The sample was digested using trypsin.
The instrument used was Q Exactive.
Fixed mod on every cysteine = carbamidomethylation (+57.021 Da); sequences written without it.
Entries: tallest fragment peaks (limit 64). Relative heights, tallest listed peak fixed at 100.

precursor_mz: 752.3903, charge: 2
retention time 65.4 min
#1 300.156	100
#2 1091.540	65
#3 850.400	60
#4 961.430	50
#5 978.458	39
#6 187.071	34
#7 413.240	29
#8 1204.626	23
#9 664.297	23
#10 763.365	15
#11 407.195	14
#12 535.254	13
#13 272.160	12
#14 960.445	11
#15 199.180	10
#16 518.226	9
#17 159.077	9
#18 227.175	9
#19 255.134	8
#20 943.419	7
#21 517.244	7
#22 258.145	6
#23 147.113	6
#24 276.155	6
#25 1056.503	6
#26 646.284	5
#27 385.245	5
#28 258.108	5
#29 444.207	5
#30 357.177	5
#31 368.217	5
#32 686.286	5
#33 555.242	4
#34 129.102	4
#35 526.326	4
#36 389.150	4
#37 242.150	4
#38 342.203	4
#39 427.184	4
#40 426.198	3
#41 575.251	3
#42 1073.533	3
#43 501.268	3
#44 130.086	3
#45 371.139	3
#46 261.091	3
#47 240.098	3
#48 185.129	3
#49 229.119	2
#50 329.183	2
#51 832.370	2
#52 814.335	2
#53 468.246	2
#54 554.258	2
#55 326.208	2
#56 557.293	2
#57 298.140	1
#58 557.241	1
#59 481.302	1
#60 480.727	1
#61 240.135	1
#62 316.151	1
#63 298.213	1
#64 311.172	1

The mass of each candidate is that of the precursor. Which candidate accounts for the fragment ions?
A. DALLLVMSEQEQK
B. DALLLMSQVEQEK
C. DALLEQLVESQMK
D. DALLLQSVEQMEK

D, namely DALLLQSVEQMEK.

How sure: 99%
Peak labels: 147.11: y1, 276.16: y2, 407.20: y3, 535.25: y4, 664.30: y5, 763.37: y6, 850.40: y7, 978.46: y8, 1091.54: y9, 1204.63: y10, 187.07: b2, 300.16: b3, 413.24: b4, 526.33: b5, 129.10: y1-H2O, 130.09: y1-NH3, 258.15: y2-H2O, 517.24: y4-H2O, 518.23: y4-NH3, 646.28: y5-H2O, 960.45: y8-H2O, 961.43: y8-NH3, 480.73: y8-H2O++, 1073.53: y9-H2O, 159.08: a2, 272.16: a3, 385.25: a4, 185.13: internal AL, 199.18: internal LL-CO, 227.18: internal LL, 229.12: internal VE, 240.10: internal EQ-H2O, 242.15: internal LQ, 258.11: internal EQ, 261.09: internal ME, 298.14: internal SVE-H2O, 298.21: internal ALL, 311.17: internal LQS-H2O, 316.15: internal SVE, 329.18: internal LQS, 357.18: internal VEQ, 371.14: internal EQM-H2O, 389.15: internal EQM, 444.21: internal QSVE